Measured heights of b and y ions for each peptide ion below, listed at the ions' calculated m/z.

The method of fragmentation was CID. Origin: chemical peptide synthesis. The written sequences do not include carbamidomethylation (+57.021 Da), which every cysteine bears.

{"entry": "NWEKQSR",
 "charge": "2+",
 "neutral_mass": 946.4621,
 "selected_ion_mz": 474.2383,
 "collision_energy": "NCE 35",
 "Mz": [175.12,262.15,301.13,387.18,390.21,417.22,430.17,518.30,647.35,686.33],
 "h": [33,133,266,233,400,400,233,533,999,33],
 "label": ["y1","y2","b2","b6²⁺","y3","y6²⁺","b3","y4","y5","b5"]}

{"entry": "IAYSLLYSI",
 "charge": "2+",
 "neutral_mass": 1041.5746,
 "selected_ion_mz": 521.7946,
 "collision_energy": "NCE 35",
 "Mz": [185.13,219.13,348.19,382.20,435.22,495.28,548.31,608.37,661.39,695.40,824.46,858.46,911.49,929.50],
 "h": [60,290,110,889,60,440,270,40,999,50,440,40,190,30],
 "label": ["b2","y2","b3","y3","b4","y4","b5","y5","b6","y6","b7","y7","b8","y8"]}

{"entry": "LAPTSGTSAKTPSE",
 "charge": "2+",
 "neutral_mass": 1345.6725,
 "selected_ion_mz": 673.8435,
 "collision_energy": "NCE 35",
 "Mz": [332.15,433.19,470.26,527.28,561.29,581.78,600.32,617.30,628.33,632.33,719.36,786.40,820.40,877.43,914.49,964.46,1015.54,1162.56],
 "h": [50,30,40,50,40,999,30,30,20,30,20,20,20,40,30,30,100,20],
 "label": ["y3","y4","b5","b6","y5","y12²⁺","b13²⁺","y13²⁺","b7","y6","y7","b9","y8","y9","b10","y10","b11","y12"]}

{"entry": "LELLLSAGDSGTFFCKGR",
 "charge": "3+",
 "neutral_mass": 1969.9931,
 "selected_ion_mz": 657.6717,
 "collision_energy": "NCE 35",
 "Mz": [243.13,356.22,469.30,486.74,520.27,530.26,582.39,587.77,616.28,651.80,667.33,669.42,695.31,740.46,751.86,797.48,808.40,814.40,864.94,912.50,929.46],
 "h": [170,170,150,20,10,80,160,50,440,50,10,30,999,70,719,20,519,10,879,10,70],
 "label": ["b2","b3","b4","y8²⁺","y4","y9²⁺","b5","y10²⁺","y11²⁺","y12²⁺","y5","b6","y13²⁺","b7","y14²⁺","b8","y15²⁺","y6","y16²⁺","b9","y17²⁺"]}

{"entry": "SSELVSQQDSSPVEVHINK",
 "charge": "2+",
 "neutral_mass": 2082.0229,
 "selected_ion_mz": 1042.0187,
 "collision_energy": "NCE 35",
 "Mz": [304.11,374.24,417.20,511.30,516.27,603.30,610.37,612.81,676.84,731.36,739.41,740.87,784.39,833.92,838.48,855.40,859.42,890.47,935.53,968.97,974.44,998.50,1022.56,1061.47,1109.59,1148.51,1224.62,1245.56,1344.63,1352.68,1473.67,1480.74,1567.77,1572.74,1666.84,1709.80,1822.88],
 "h": [21,125,125,552,198,42,291,21,21,83,260,146,135,73,31,21,177,156,999,125,229,135,375,52,677,94,406,10,83,260,52,73,479,166,42,104,94],
 "label": ["b3","y3","b4","y4","b5","b6","y5","y11²⁺","y12²⁺","b7","y6","y13²⁺","y14²⁺","y15²⁺","y7","b16²⁺","b8","y16²⁺","y8","b18²⁺","b9","y18²⁺","y9","b10","y10","b11","y11","b12","b13","y12","b14","y13","y14","b15","y15","b16","b17"]}

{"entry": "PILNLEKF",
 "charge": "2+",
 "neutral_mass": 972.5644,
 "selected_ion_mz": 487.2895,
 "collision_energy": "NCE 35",
 "Mz": [166.09,211.14,294.18,324.23,325.68,404.75,423.22,438.27,438.76,536.31,551.36,650.35,680.40,763.43,808.49,876.52],
 "h": [100,330,150,100,20,90,80,80,20,70,100,240,360,999,200,90],
 "label": ["y1","b2","y2","b3","y5²⁺","b7²⁺","y3","b4","y7²⁺","y4","b5","y5","b6","y6","b7","y7"]}

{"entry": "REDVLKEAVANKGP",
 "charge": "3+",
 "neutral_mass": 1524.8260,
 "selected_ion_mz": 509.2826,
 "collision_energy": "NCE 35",
 "Mz": [173.09,201.09,243.64,286.15,293.17,301.19,371.22,393.21,401.18,415.23,435.74,457.26,471.26,486.27,500.25,520.79,556.31,563.33,585.34,613.33,620.85,656.37,677.38,705.89,741.43,785.42,870.47,913.51,941.51,1040.57,1111.61],
 "h": [140,20,60,20,30,60,60,20,240,110,450,180,599,400,140,80,50,110,330,999,20,320,619,549,350,210,30,20,10,20,20],
 "label": ["y2","b3²⁺","y5²⁺","b2","y6²⁺","y3","b6²⁺","y8²⁺","b3","y4","b7²⁺","y9²⁺","b8²⁺","y5","b4","b9²⁺","b10²⁺","y11²⁺","y6","b5","y12²⁺","y7","b12²⁺","b13²⁺","b6","y8","b7","y9","b8","b9","b10"]}

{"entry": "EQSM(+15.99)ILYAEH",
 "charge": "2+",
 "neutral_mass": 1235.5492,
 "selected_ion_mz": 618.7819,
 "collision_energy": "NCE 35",
 "Mz": [258.11,285.12,356.16,373.20,446.72,490.23,492.18,519.22,554.26,605.26,632.30,718.34,745.39,881.41,892.42,952.44,979.46,1081.49],
 "h": [30,60,619,10,20,190,20,999,30,10,649,50,270,40,40,90,180,60],
 "label": ["b2","y2","y3","y6²⁺","y7²⁺","y8²⁺","b4","y4","y9²⁺","b5","y5","b6","y6","b7","y7","b8","y8","b9"]}

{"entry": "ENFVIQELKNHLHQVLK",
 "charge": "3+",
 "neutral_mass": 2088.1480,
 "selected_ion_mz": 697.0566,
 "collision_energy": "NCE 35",
 "Mz": [244.09,260.20,359.27,369.24,391.16,437.77,487.32,490.23,494.79,551.30,558.84,603.31,615.38,624.38,676.85,679.90,733.39,737.47,743.93,800.47,801.92,850.00,860.41,865.95,874.53,915.49,923.54,972.03,973.50,988.57,1116.66],
 "h": [84,32,42,11,116,32,53,32,53,32,53,32,252,189,42,315,126,105,400,999,337,473,11,116,32,210,526,200,21,11,42],
 "label": ["b2","y2","y3","y6²⁺","b3","y7²⁺","y4","b4","y8²⁺","b9²⁺","y9²⁺","b5","y10²⁺","y5","b11²⁺","y11²⁺","b12²⁺","y6","y12²⁺","y13²⁺","b13²⁺","y14²⁺","b7","b14²⁺","y7","b15²⁺","y15²⁺","b16²⁺","b8","y8","y9"]}